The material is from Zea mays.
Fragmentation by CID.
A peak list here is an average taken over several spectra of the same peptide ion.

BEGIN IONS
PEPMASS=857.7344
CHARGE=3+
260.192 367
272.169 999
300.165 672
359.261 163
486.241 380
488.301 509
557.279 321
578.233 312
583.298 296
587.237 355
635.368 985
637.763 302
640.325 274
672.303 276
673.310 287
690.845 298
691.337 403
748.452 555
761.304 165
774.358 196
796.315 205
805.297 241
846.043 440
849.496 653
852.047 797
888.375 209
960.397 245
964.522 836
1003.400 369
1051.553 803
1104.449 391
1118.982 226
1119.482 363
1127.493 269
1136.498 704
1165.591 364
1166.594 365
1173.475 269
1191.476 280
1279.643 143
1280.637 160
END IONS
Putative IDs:
- WIWADTDDTSTNNSDTLFEVIK - 99%
PTMs: none; Formula: C114H167N27O41; Calculated monoisotopic mass: 2570.1813 Da; Bonds covered: 18 of 21; Stretches of unproven order: W1-I2, T6-D7, I21-K22
Peaks accounted for: 260.192 -> y(2), 272.169 -> a(2), 300.165 -> b(2), 359.261 -> y(3), 486.241 -> b(3), 488.301 -> y(4), 557.279 -> b(4), 583.298 -> y(10)^2, 635.368 -> y(5), 640.325 -> y(11)^2, 672.303 -> b(5), 690.845 -> y(12)^2, 691.337 -> y(12)^2 M+1, 748.452 -> y(6), 849.496 -> y(7), 852.047 -> precursor-NH3^3, 888.375 -> b(7), 964.522 -> y(8), 1003.400 -> b(8), 1051.553 -> y(9), 1104.449 -> b(9), 1127.493 -> y(20)-H2O^2, 1136.498 -> y(20)^2, 1165.591 -> y(10), 1166.594 -> y(10) M+1, 1173.475 -> b(10)-H2O, 1191.476 -> b(10), 1279.643 -> y(11), 1280.637 -> y(11) M+1